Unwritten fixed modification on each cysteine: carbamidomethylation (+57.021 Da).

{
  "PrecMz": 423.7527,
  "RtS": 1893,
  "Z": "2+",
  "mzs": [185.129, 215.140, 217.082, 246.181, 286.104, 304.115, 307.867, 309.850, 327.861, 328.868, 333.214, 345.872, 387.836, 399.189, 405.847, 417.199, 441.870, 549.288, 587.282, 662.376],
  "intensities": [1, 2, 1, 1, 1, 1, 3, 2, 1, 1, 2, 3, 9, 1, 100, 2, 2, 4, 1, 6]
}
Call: AIITDSVK - probable
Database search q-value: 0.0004; Protein match: Importin-9 (IPO9, Q96P70); Location: 459-466; Measured neutral mass: 845.491 Da; Residues whose order the peaks leave open: A1-I2, T4-D5, V7-K8
What each peak is: 662.376 (y6); 549.288 (y5); 333.214 (y3); 246.181 (y2); 185.129 (b2)

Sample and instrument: The sample analysed here came from Homo sapiens. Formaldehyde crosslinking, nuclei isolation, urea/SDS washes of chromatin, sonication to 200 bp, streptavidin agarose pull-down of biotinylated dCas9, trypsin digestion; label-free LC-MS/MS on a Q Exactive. The sample: strain: HEK293 stably expressing dCas9BAP and BirA; material: crosslinked chromatin; treatment: no guide (dCas9 alone); extract: streptavidin pull-down of biotinylated dCas9 (CAPTURE). Enzymatic digestion was performed using trypsin. The instrument in this experiment was Q Exactive; ions were fragmented by HCD.